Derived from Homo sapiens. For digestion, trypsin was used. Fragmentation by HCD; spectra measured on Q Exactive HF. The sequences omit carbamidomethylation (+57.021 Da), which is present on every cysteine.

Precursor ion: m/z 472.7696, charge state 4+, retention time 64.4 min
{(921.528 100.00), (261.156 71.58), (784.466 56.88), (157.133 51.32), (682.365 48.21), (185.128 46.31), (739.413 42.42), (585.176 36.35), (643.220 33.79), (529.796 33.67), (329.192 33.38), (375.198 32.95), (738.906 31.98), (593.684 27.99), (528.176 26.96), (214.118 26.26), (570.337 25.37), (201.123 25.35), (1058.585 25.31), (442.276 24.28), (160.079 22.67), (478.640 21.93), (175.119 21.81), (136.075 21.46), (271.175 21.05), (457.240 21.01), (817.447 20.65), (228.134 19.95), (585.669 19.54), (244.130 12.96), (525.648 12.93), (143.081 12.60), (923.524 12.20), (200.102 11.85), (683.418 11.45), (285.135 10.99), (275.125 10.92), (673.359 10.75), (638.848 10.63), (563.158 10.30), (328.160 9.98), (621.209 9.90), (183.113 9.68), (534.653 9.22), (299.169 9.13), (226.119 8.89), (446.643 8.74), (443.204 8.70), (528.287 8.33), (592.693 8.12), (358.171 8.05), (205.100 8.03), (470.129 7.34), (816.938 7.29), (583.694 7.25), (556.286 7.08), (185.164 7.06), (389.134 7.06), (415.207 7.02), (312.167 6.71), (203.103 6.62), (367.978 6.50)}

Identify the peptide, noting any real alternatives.
LAAGVLSAFHHTLQLGPR
Confidence: almost certain, 99%
Next best: none close

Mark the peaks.
- 921.528: y8
- 784.466: y7
- 157.133: a2
- 682.365: y12++
- 185.128: b2
- 739.413: y13++ 13C
- 529.796: y9++
- 329.192: y3
- 738.906: y13++
- 570.337: y5
- 201.123: internal LS
- 1058.585: y9
- 442.276: y4
- 175.119: y1
- 228.134: internal AGV
- 143.081: internal AA
- 200.102: internal AAG
- 285.135: internal FH
- 275.125: internal HH
- 673.359: y12-H2O++
- 638.848: y11++
- 183.113: internal LS-H2O
- 299.169: internal QLG
- 443.204: internal SAFH
- 312.167: y3-NH3

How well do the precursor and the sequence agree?
Theoretical m/z = 472.7693, thus error = +0.7 ppm.

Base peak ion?
It is y8 at m/z 921.528: the last 8 residues (HTLQLGPR), charge 1+.

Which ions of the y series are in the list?
y1, y3, y4, y5, y7, y8, y9, y11, y12 and y13.

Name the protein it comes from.
Interleukin-17D (IL17D, Q8TAD2), residues 46 to 63.